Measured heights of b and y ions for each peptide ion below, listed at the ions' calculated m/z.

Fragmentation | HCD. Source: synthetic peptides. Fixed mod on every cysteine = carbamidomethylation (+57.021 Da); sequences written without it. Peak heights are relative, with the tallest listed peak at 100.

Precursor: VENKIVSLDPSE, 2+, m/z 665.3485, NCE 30
148.060 7 y1
229.118 9 b2
235.092 17 y2
332.145 100 y3
343.161 4 b3
447.172 26 y4
471.256 10 b4
499.779 4 b9++
584.340 18 b5
647.288 6 y6
683.409 28 b6
746.357 4 y7
770.441 12 b7
883.525 10 b8
998.552 32 b9
1101.579 5 y10

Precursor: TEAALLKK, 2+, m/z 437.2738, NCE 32
147.113 14 y1
231.098 63 b2
275.208 30 y2
302.135 13 b3
322.229 4 y6++
373.172 18 b4
388.292 17 y3
486.256 27 b5
501.376 16 y4
572.413 29 y5
599.340 6 b6
643.450 100 y6
772.493 19 y7

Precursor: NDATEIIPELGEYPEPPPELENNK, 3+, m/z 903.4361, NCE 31
147.113 10 y1
230.077 12 b2
301.114 10 b3
375.199 4 y3
402.162 8 b4
422.214 5 y7++
470.740 38 y8++
519.267 76 y9++
531.205 11 b5
617.325 6 y5
632.314 6 y11++
644.289 26 b6
713.846 4 y12++
757.373 15 b7
843.421 23 y7
940.473 35 y8
976.468 5 y17++
983.468 4 b9
1037.526 100 y9
1096.552 4 b10
1166.569 4 y10
1263.622 33 y11